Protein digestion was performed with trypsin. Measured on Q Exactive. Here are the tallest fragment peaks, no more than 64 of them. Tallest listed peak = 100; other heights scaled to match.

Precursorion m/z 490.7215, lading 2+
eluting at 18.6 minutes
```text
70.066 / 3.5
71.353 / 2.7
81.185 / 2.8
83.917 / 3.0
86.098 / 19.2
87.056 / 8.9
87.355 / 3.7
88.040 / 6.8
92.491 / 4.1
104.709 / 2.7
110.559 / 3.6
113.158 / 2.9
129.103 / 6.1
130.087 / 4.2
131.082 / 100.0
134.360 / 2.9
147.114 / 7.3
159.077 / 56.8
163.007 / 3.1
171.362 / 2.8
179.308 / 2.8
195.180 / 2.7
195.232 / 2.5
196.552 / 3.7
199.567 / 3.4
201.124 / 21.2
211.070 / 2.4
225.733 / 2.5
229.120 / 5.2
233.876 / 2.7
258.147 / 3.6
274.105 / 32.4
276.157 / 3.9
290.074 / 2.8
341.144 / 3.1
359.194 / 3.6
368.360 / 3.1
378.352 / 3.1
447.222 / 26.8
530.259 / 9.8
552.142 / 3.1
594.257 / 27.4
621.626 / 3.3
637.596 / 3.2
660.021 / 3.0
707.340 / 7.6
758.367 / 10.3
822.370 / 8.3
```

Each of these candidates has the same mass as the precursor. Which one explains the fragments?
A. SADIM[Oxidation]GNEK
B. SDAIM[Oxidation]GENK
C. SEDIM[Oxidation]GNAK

A; SADIM[Oxidation]GNEK. Matched ions (b and y): 8 for A, 5 for B and 1 for C.

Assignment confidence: 99%
Peak annotations: 131.082 a2, 159.077 b2, 274.105 b3, 594.257 y5, 447.222 y4, 201.124 int(DI-CO), 86.098 immonium L/I, 758.367 y7-CH4SO, 530.259 y5-CH4SO, 87.056 immonium N, 822.370 y7, 707.340 y6, 147.114 y1, 88.040 immonium D, 129.103 y1-H2O, 229.120 int(DI), 130.087 y1-NH3, 276.157 y2, 258.147 y2-H2O